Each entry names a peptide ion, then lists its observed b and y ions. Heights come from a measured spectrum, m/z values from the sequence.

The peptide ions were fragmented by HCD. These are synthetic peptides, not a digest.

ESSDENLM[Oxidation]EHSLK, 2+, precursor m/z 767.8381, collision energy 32
147.113: 65.0 (y1)
217.082: 32.0 (b2)
260.197: 30.0 (y2)
304.114: 4.0 (b3)
347.229: 91.0 (y3)
419.141: 16.0 (b4)
437.229: 5.0 (y7++)
484.288: 85.0 (y4)
494.250: 19.0 (y8++)
548.183: 11.0 (b5)
558.771: 26.0 (y9++)
613.330: 76.0 (y5)
616.285: 25.0 (y10++)
659.801: 57.0 (y11++)
703.317: 43.0 (y12++)
760.366: 100.0 (y6)
775.310: 11.0 (b7)
873.450: 63.0 (y7)
987.493: 89.0 (y8)
1116.535: 40.0 (y9)
1188.447: 4.0 (b10)
1231.562: 22.0 (y10)
1275.479: 4.0 (b11)
1318.594: 19.0 (y11)

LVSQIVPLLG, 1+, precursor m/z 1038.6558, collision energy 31
189.123: 6.0 (y2)
213.160: 30.0 (b2)
300.192: 4.0 (b3)
302.207: 3.0 (y3)
399.260: 59.0 (y4)
428.250: 100.0 (b4)
498.329: 17.0 (y5)
541.334: 76.0 (b5)
640.403: 22.0 (b6)
737.456: 3.0 (b7)
850.540: 5.0 (b8)
963.624: 4.0 (b9)

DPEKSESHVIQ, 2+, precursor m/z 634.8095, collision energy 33
147.076: 59.0 (y1)
213.087: 14.0 (b2)
260.160: 57.0 (y2)
342.130: 15.0 (b3)
359.229: 2.0 (y3)
455.699: 100.0 (b8++)
464.248: 3.0 (y8++)
470.225: 3.0 (b4)
496.288: 3.0 (y4)
505.233: 52.0 (b9++)
528.770: 2.0 (y9++)
557.257: 5.0 (b5)
561.775: 15.0 (b10++)
577.296: 42.0 (y10++)
583.320: 5.0 (y5)
686.299: 2.0 (b6)
712.362: 2.0 (y6)
773.331: 6.0 (b7)
799.394: 11.0 (y7)
910.390: 15.0 (b8)
927.489: 9.0 (y8)
1009.458: 12.0 (b9)
1056.532: 3.0 (y9)
1122.543: 3.0 (b10)

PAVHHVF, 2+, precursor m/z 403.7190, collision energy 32
166.086: 73.0 (y1)
169.097: 65.0 (b2)
265.155: 20.0 (y2)
268.166: 15.0 (b3)
271.645: 81.0 (b5++)
321.180: 8.0 (b6++)
402.214: 62.0 (y3)
405.224: 100.0 (b4)
539.273: 30.0 (y4)
542.283: 67.0 (b5)
638.341: 10.0 (y5)
709.378: 33.0 (y6)